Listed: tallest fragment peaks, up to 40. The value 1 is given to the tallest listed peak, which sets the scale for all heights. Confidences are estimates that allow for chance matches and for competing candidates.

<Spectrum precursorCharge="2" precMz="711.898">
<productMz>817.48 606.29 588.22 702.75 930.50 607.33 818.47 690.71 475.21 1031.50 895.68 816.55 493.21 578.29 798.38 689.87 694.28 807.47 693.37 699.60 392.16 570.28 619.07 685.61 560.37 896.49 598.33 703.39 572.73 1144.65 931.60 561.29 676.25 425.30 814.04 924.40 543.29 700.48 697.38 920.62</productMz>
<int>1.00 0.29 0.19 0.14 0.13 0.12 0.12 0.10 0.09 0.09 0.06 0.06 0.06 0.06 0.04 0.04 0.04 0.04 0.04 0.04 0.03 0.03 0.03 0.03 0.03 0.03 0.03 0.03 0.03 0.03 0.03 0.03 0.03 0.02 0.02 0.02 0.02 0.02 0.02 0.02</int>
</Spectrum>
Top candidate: YDLTLPIPSYLK, almost certain
Modified residues: none | Formula: C69H107N13O19 | Theoretical neutral mass: 1421.7806 Da | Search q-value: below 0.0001 | Residues whose order the peaks leave open: Y1-D2, P6-I7, P8-K12
Identified fragments: 607.33 is y5, 817.48 is y7, 930.50 is y8, 1031.50 is y9, 1144.65 is y10, 392.16 is b3, 606.29 is b5, 816.55 is b7, 475.21 is b4-H2O, 588.22 is b5-H2O, 798.38 is b7-H2O, 578.29 is a5, 702.75 is precursor-H2O 2+, 818.47 is y7 13C, 931.60 is y8 13C

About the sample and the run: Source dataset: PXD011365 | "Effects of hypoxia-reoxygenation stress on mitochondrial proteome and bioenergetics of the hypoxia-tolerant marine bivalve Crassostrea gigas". The sample was taken from Magallana gigas. Experimental condition: material: gill mitochondria; extract: phosphoprotein-enriched mitochondrial proteins. Proteins were digested with trypsin. Fragment m/z values are accurate only to about 0.5.